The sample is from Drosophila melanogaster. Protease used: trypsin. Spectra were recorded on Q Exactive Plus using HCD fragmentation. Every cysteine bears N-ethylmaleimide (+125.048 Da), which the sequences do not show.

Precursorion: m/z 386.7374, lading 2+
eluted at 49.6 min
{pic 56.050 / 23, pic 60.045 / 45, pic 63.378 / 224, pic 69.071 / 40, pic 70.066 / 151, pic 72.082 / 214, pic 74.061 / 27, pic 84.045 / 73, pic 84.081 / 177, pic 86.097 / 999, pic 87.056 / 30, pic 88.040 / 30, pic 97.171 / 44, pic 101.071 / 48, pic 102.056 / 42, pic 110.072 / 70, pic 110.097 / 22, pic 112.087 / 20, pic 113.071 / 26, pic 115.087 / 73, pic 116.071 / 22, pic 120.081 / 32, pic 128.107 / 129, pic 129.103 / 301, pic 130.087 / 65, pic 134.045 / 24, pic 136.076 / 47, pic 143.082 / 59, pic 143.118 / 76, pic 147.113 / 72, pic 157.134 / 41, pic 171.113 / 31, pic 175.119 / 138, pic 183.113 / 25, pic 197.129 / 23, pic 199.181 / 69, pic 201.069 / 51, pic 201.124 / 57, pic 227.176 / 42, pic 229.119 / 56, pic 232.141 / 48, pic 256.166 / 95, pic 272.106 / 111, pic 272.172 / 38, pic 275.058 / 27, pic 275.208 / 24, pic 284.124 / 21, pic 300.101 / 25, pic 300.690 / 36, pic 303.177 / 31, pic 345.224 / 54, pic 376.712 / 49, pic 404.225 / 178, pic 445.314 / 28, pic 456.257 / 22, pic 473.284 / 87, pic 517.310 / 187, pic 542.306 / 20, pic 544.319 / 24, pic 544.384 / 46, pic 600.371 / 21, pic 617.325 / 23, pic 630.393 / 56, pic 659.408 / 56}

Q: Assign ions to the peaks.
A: y_1 +R 175.119, y_2 +G 232.141, y_3 +A 303.177, y_4 +T 404.225, y_5 +I 517.310, y_6 +I 630.393, b_2 +AA 143.082, b_3 +I 256.166, a_2 115.087, Imm-T 74.061, Imm-L/I 86.097, Imm-R-NH3 112.087

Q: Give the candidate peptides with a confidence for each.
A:
  AAIITAGR, near certain, 99%

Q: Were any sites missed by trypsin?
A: None were missed.

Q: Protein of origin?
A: Protein-S-isoprenylcysteine O-methyltransferase (Icmt, Q9VU37), residues 192 to 199.

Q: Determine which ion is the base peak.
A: The identity of the m/z 86.097 peak is Imm-L/I: the immonium ion of leucine or isoleucine.